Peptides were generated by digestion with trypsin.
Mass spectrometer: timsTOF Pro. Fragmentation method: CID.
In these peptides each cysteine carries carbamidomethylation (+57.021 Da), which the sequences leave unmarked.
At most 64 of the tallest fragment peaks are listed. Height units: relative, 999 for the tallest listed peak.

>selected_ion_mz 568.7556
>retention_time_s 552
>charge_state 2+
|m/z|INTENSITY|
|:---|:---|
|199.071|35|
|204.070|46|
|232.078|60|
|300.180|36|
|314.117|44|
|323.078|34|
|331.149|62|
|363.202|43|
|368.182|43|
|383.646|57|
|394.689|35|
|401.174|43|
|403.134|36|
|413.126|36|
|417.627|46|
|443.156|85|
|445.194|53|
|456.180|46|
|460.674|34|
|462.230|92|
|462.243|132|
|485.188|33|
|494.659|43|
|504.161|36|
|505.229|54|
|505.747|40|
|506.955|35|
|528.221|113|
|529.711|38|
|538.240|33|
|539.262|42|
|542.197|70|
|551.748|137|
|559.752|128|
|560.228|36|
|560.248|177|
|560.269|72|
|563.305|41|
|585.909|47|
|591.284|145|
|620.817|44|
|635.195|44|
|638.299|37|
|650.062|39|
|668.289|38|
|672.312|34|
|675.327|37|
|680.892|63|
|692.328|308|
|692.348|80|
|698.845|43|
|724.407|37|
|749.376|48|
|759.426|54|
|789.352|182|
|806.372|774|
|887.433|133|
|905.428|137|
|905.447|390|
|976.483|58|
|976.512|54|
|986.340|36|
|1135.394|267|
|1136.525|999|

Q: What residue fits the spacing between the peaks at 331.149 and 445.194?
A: Observed difference: 114.045. Matching residue: asparagine (N). Residue mass: 114.043.

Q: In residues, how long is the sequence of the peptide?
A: Length: 10 residues.

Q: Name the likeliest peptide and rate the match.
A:
1. CAVNTETGER (confidence 0.99)

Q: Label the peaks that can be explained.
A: 232.078 b2 | 331.149 b3 | 394.689 y7-H2O++ | 445.194 b4 | 462.230 y4 | 528.221 b5-H2O | 559.752 precursor-H2O++ | 560.248 precursor-NH3++ | 591.284 y5 | 692.328 y6 | 789.352 y7-NH3 | 806.372 y7 | 887.433 y8-H2O | 905.428 y8 | 976.483 y9

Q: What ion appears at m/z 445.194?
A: The signal at m/z 445.194 corresponds to b4, namely the first 4 residues (CAVN), charge 1+.